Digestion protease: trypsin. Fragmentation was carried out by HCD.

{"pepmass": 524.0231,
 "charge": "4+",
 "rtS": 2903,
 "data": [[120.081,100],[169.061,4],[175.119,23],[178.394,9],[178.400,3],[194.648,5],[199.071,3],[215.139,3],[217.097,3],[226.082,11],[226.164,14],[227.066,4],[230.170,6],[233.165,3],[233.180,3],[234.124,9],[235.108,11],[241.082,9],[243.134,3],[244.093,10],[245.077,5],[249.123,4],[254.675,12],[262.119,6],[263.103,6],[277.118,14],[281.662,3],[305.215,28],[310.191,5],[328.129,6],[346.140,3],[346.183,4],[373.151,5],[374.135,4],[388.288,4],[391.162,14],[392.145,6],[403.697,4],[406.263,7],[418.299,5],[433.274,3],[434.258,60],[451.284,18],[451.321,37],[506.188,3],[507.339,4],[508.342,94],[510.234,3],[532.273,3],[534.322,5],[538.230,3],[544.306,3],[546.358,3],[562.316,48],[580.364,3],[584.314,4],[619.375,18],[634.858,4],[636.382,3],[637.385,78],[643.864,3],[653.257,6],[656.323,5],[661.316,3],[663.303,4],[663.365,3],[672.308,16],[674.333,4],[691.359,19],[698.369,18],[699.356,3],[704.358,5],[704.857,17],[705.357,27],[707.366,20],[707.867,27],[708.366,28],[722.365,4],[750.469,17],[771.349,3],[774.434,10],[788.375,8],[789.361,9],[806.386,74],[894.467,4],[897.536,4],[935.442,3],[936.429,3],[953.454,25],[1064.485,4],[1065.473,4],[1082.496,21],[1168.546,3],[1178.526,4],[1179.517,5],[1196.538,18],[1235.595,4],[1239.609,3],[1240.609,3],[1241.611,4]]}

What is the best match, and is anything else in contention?
[TMTpro]-EQEDFENFLEGK[TMTpro]
Confidence in the match: 99%

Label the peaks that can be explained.
immonium F 120.081, y2 508.342, y3 637.385, b4 806.386, b1 434.258, b2 562.316, y1 451.321, cleaved tag 305.215, b5 953.454, b6 1082.496, b3 691.359, b7 1196.538, y3-18 619.375, y4 750.469, y1^2 226.164, internal FEN 391.162, internal FE 277.118, y2^2 254.675, internal EN-18 226.082, internal DF-28 235.108, internal EN 244.093, b4-17 789.361, internal NF-28 234.124, b4-18 788.375, a1 406.263, internal EDF 392.145, internal DF 263.103, internal NF 262.119, b7-17 1179.517, internal FEN-18 373.151, a2 534.322, y3-18^2 310.191, internal ED 245.077, y5 897.536, b7-18 1178.526, internal FE-28 249.123, b3-17 674.333, b6-17 1065.473, internal ED-18 227.066, b6-18 1064.485, internal EDF-18 374.135, internal LE 243.134, b5-18 935.442, b2-18 544.306, internal DFEN 506.188, b5-17 936.429, a7 1168.546, internal FENF 538.230, internal LE-28 215.139, a3 663.365

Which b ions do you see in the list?
b1, b2, b3, b4, b5, b6 and b7.

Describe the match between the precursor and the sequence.
Taking 524.0225 as the calculated m/z, the error equals +1.1 ppm.